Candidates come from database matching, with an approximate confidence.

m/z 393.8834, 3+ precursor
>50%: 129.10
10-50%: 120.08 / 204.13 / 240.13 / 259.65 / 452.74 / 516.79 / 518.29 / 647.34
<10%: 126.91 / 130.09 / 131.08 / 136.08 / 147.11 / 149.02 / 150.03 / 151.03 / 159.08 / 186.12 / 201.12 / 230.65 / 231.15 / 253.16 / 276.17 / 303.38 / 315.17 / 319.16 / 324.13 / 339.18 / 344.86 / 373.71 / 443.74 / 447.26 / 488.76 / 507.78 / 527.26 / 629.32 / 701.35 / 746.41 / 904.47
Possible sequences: {"FKGTVEAKDGK": "high, 99%"}
Precursor error: -1.0 ppm; Backbone bonds with an ion: 9 of 10; Residues the ladder does not order: G3-T4
Marked peaks:
y1 147.11
y2 204.13
y3 319.16
y4 447.26
y5 518.29
y5++ 259.65
y6 647.34
y7 746.41
y7++ 373.71
y9 904.47
y9++ 452.74
y10++ 516.79
y10+++ 344.86
b2 276.17
b9++ 488.76
y1-H2O 129.10
y1-NH3 130.09
y2-H2O 186.12
y6-H2O 629.32
y6-H2O++ 315.17
y9-H2O++ 443.74
y10-H2O++ 507.78
internal-GT-CO 131.08
internal-GT 159.08
internal-TV 201.12
imm(F) 120.08

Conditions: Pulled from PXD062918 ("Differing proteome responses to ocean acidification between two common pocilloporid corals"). Species: Stylophora pistillata. Sample conditions: material: whole body tissue; treatment: seawater pCO2 ~940 ppm; time: 62 days; medium: seawater at 28 C; method: Q Exactive HF, label-free. Digestion enzyme: trypsin. Fragmented using HCD.